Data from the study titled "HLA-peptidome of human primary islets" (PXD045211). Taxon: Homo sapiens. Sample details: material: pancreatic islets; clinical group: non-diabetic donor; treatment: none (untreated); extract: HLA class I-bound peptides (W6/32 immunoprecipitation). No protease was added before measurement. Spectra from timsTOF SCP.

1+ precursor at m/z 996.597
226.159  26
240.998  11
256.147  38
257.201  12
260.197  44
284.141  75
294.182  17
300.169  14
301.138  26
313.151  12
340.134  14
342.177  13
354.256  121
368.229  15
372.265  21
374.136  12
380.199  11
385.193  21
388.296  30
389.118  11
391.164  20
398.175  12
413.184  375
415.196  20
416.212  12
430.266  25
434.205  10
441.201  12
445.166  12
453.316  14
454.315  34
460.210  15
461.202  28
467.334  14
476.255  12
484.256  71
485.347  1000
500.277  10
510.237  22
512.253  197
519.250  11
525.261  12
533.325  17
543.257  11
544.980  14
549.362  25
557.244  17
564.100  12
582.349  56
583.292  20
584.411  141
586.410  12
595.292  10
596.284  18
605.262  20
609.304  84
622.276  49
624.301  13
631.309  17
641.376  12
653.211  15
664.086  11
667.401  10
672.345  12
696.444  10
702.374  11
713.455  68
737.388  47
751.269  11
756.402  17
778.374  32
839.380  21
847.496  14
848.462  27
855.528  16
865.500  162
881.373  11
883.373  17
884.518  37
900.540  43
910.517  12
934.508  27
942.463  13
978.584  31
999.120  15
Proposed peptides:
1. PWEVPKKL 99%
Modified residues: none; Share of listed intensity explained: 71%; Bond coverage: 6 of 7; Organism: Homo sapiens; Order not shown by the fragments: P1-W2
Assignments: int(PK) 226.159, a2 256.147, int(KK) 257.201, y2 260.197, b2 284.141, int(PKK) 354.256, a3 385.193, y3 388.296, b3 413.184, int(WEV) 415.196, int(VPKK) 453.316, y4-H2O 467.334, a4 484.256, y4 485.347, b4 512.253, y5 584.411, b5 609.304, y6-NH3 696.444, y6 713.455, b6 737.388, b7-H2O 847.496, b7-NH3 848.462, b7 865.500, precursor-H2O 978.584